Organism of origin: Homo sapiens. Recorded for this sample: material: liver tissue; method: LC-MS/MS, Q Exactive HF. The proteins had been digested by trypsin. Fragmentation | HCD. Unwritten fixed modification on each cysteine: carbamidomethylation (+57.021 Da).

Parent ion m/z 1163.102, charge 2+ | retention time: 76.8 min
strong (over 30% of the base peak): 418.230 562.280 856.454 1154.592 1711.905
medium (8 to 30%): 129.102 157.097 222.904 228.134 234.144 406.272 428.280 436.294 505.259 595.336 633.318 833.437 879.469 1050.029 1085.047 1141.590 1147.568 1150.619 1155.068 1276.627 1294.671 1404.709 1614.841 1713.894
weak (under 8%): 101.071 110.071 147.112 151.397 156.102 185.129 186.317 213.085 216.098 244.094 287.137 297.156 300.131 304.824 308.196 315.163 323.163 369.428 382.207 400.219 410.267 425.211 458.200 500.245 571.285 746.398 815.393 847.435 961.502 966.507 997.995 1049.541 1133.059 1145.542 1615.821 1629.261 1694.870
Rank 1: (+43.01)-LASQGNPPLKEWQSLAGSPSSK - 0.99
Elemental formula: C101H161N29O34; Theoretical neutral mass: 2324.1761 Da; Organism: Homo sapiens; Order not fixed by the main ion series: Q4-G5, P8-L9, P19-S20
Annotation: 101.07 is immonium Q, 129.10 is a_1, 147.11 is y_1, 157.10 is b_1, 185.13 is int. LA, 216.10 is int. SQ, 228.13 is b_2, 234.14 is y_2, 297.16 is b_3-H2O, 300.13 is int. QGN, 308.20 is int. PPL, 315.16 is b_3, 400.22 is y_4-H2O, 418.23 is y_4, 425.21 is b_4-H2O, 500.25 is b_5, 505.26 is y_5, 562.28 is y_6, 633.32 is y_7, 746.40 is y_8, 833.44 is y_9, 847.44 is y_16-H2O^2+, 856.45 is y_16^2+, 961.50 is y_10, 1049.54 is y_20^2+, 1085.05 is y_21^2+, 1147.57 is y_11, 1154.59 is p-NH3^2+, 1276.63 is y_12, 1404.71 is y_13, 1614.84 is y_15, 1694.87 is y_16-NH3, 1711.91 is y_16